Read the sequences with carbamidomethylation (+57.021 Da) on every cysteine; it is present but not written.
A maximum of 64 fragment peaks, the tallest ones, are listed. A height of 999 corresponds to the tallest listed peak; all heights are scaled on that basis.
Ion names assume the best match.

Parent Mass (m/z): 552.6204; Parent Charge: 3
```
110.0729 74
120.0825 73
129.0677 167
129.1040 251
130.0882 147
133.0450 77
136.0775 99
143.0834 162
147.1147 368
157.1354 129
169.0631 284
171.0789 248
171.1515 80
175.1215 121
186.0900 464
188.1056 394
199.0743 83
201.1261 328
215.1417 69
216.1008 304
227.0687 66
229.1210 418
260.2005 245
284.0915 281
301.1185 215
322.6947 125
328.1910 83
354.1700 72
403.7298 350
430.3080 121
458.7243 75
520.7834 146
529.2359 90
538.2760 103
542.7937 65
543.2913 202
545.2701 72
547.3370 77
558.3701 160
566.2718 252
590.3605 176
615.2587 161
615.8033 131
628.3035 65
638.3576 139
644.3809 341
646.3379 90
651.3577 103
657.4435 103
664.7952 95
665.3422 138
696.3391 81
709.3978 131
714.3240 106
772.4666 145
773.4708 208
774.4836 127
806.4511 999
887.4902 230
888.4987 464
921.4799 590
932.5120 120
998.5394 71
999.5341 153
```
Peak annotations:
175.1215 y1
644.3809 y6
322.6947 y6^2+
188.1056 b3^2+
538.2760 b4
651.3577 b5
133.0450 imm. C(cam)
136.0775 imm. Y
Best candidate: KM(ox)VYISCNPSTLAR (fairly high)
Modifications: oxidation on M2; Intensity explained: 11%; Backbone bonds with an ion: 5 of 13; Protein's organism: Carnobacterium maltaromaticum; Measured neutral mass: 1654.839 Da; Order not shown by the fragments: K1-V3, S6-N8, P9-A13
Further peaks fit a co-eluting peptide: NTDDVQAVIK (2+, m/z 551.80): y1 147.1147, b2 216.1008, y2 260.2005, y4 430.3080, y5 558.3701, y7 772.4666, y8 887.4902

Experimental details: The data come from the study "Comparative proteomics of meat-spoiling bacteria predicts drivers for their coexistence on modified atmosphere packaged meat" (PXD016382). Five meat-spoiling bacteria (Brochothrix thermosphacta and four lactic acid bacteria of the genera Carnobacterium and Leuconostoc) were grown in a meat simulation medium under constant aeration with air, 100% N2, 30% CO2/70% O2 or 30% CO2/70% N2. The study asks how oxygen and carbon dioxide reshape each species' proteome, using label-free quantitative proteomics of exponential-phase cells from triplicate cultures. Sample details: material: bacterial cells; medium: meat simulation medium; time: exponential growth phase. Peptides were produced with trypsin as the protease. These are HCD spectra acquired on Q Exactive HF-X.